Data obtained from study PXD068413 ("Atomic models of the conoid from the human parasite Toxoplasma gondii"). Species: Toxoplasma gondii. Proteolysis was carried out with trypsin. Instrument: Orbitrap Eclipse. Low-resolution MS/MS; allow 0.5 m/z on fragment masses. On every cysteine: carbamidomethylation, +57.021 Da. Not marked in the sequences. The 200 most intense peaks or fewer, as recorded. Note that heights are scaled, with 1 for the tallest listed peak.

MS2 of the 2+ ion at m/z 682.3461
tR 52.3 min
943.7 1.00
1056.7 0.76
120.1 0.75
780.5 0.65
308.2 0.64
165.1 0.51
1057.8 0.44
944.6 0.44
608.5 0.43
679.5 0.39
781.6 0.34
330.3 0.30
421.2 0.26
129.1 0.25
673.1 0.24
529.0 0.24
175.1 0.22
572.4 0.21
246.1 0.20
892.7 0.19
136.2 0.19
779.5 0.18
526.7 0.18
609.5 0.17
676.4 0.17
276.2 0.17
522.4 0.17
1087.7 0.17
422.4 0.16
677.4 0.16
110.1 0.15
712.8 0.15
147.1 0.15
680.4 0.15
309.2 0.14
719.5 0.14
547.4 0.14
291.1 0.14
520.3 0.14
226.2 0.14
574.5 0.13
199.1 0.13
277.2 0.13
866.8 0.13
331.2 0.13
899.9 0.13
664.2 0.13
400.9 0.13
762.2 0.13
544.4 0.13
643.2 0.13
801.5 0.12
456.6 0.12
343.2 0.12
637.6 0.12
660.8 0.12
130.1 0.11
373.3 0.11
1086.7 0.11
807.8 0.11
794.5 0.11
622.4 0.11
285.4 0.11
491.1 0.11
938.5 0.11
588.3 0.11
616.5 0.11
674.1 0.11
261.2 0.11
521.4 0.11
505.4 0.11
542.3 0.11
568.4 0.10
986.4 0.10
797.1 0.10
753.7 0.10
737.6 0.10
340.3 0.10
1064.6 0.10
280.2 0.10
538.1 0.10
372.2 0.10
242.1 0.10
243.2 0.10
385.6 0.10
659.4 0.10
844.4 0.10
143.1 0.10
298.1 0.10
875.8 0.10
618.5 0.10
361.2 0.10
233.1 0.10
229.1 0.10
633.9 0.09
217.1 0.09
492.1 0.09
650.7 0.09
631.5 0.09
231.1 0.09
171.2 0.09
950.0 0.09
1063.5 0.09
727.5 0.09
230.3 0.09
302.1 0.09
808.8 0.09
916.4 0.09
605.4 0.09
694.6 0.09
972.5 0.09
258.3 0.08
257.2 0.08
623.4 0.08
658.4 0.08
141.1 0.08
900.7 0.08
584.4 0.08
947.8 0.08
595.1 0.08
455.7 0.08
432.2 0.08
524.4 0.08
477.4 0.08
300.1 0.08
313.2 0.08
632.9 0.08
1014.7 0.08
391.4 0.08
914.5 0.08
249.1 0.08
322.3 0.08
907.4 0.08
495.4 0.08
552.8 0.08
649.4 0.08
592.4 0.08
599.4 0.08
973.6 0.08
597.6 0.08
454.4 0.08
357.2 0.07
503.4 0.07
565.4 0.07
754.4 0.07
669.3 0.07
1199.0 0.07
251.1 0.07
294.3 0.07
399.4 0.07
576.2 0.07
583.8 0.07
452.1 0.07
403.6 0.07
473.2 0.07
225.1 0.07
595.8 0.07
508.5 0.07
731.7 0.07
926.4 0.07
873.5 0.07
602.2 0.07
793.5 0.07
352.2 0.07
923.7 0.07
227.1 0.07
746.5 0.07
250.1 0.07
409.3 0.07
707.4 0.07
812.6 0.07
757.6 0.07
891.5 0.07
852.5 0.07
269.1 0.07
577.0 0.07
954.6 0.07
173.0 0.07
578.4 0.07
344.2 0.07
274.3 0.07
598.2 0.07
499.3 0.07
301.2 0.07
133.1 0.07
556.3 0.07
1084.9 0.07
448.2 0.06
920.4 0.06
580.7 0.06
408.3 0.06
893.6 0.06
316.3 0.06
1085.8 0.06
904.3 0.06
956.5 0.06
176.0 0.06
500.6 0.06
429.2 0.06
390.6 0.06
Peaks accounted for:
y(4)+ 521.4
y(5)+ +S 608.5
y(6)+ +A 679.5
y(7)+ +T 780.5
y(8)+ +Y 943.7
y(9)+ +L 1056.7
b(2)+ +FC 308.2
b(3)+ +L 421.2
b(4)+ +Y 584.4
b(8)+ 914.5
y(4)-H2O+ 503.4
a(2)+ 280.2
a(4)+ 556.3
imm(Y) 136.2
y(5)+ M+1 609.5
y(6)+ M+1 680.4
y(7)+ M+1 781.6
y(8)+ M+1 944.6
y(9)+ M+1 1057.8
Match: FCLYTASAFKR
Confidence: 99%
Chemical formula: C63H94N16O16S | Mass error: +1.6 ppm | Share of listed intensity explained: 25% | Protein: Ribosomal protein RPL4 (RPL4, S8ESF3) | Protein's organism: Toxoplasma gondii | Measured neutral mass: 1362.678 Da